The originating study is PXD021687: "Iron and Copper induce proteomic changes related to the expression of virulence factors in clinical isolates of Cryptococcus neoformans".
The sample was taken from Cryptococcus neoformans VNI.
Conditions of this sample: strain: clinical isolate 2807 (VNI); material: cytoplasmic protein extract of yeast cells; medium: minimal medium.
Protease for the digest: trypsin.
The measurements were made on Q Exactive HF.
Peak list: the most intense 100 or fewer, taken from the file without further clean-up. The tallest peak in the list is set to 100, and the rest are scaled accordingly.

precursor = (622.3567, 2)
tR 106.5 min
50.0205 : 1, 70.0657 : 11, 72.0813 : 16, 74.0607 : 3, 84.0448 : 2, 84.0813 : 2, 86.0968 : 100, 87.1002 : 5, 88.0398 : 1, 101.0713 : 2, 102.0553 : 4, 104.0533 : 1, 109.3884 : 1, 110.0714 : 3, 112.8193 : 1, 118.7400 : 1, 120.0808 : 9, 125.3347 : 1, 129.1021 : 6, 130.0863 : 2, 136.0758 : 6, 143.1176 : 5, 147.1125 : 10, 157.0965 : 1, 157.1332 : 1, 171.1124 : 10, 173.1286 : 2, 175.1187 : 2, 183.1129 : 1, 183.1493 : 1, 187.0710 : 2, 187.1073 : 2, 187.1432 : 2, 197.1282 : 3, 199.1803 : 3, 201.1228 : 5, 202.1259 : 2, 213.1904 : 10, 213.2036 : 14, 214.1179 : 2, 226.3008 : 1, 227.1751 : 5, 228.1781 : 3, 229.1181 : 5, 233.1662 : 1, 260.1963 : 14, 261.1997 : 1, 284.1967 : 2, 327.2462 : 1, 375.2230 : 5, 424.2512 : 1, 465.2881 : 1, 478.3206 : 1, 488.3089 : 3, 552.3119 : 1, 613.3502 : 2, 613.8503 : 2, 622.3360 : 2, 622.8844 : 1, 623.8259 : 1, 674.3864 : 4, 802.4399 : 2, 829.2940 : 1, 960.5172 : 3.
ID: LGLGTQWLDIK
How sure: very high
Calculated mass: 1242.6972 Da | Backbone bonds with an ion: 8 of 10 | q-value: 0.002 | Precursor neutral mass: 1242.699 Da | Order not fixed by the main ion series: L1-G2, G4-T5
Peak annotations:
86.0968 → imm. L/I
260.1963 → y2
171.1124 → b2
147.1125 → y1
129.1021 → y1-H2O
201.1228 → internal LD-CO
143.1176 → a2
229.1181 → internal LD
375.2230 → y3
87.1002 → imm. L/I 13C
674.3864 → y5
74.0607 → imm. T
488.3089 → y4
960.5172 → y8
130.0863 → y1-NH3
84.0448 → imm. Q-NH3
613.3502 → p-H2O++
101.0713 → imm. Q
284.1967 → b3
802.4399 → y6
613.8503 → p-H2O++ 13C
84.0813 → imm. K-NH3
202.1259 → internal LD-CO 13C
552.3119 → b6-H2O
261.1997 → y2 13C
424.2512 → b5-H2O
88.0398 → imm. D